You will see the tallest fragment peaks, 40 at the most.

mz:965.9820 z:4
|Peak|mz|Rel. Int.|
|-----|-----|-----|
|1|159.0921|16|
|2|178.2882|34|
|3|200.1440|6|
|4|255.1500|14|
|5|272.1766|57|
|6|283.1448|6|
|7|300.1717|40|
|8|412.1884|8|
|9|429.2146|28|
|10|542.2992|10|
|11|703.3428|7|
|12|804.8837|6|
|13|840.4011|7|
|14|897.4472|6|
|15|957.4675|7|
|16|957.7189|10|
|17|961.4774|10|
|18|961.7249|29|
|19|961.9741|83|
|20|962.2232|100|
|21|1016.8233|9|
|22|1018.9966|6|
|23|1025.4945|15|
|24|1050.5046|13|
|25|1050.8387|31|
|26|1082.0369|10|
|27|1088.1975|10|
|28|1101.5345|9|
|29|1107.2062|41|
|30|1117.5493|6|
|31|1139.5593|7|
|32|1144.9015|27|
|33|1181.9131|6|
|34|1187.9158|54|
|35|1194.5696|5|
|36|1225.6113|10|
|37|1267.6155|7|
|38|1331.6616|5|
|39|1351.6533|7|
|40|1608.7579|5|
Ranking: unassigned

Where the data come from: Species of origin: Escherichia coli. The study examines how the 30S ribosomal subunit is recruited to mRNAs by ribosomal protein bS1 and RNA polymerase, combining cryo-EM, single-molecule fluorescence and whole-cell cross-linking mass spectrometry. These runs are peptide size-exclusion fractions of one cross-linked E. coli sample enriched by RNA polymerase (RpoB) pull-down, each injected once or twice. Sample conditions: fraction: peptide SEC fraction 6. Enzymatic digestion was performed using trypsin. Spectra were recorded on Orbitrap Fusion Lumos using HCD fragmentation.